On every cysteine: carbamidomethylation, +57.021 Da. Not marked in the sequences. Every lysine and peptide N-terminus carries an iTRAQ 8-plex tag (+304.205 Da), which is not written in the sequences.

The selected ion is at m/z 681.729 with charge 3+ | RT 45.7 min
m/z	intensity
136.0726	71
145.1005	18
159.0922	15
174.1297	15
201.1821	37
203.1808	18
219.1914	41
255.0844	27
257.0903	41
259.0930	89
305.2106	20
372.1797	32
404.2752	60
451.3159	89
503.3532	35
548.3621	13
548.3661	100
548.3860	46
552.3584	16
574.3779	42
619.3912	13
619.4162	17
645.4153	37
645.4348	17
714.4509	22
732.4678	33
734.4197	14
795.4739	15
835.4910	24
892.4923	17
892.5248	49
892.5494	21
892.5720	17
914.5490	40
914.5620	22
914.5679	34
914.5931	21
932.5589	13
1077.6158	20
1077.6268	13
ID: VVAASLSYLTDAPK
Confidence in the match: high
Could also be: -
Mods: only the fixed ones
Backbone bonds with an ion: 11 of 13
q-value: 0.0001
Order taken from the database: L6-S7, Y8-L9
Matched peaks:
136.0726	71	imm(Y)
145.1005	18	unassigned
159.0922	15	unassigned
174.1297	15	unassigned
201.1821	37	unassigned
203.1808	18	unassigned
219.1914	41	unassigned
255.0844	27	unassigned
257.0903	41	unassigned
259.0930	89	unassigned
305.2106	20	cleaved tag
372.1797	32	unassigned
404.2752	60	b1
451.3159	89	y1
503.3532	35	b2
548.3621	13	unassigned
548.3661	100	y2
548.3860	46	unassigned
552.3584	16	unassigned
574.3779	42	b3
619.3912	13	unassigned
619.4162	17	y3
645.4153	37	b4
645.4348	17	unassigned
714.4509	22	b5-H2O
732.4678	33	b5
734.4197	14	y4
795.4739	15	unassigned
835.4910	24	y5
892.4923	17	unassigned
892.5248	49	unassigned
892.5494	21	unassigned
892.5720	17	unassigned
914.5490	40	unassigned
914.5620	22	b7-H2O
914.5679	34	unassigned
914.5931	21	unassigned
932.5589	13	b7
1077.6158	20	unassigned
1077.6268	13	b8-H2O

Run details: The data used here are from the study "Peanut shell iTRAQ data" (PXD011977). This one is from Arachis hypogaea. Sample conditions: run type: fraction series; material: shell; extract: high-pH reversed-phase peptide fraction; itraq channels: mixed treatment conditions. Digested with trypsin. Data acquired on TripleTOF 5600.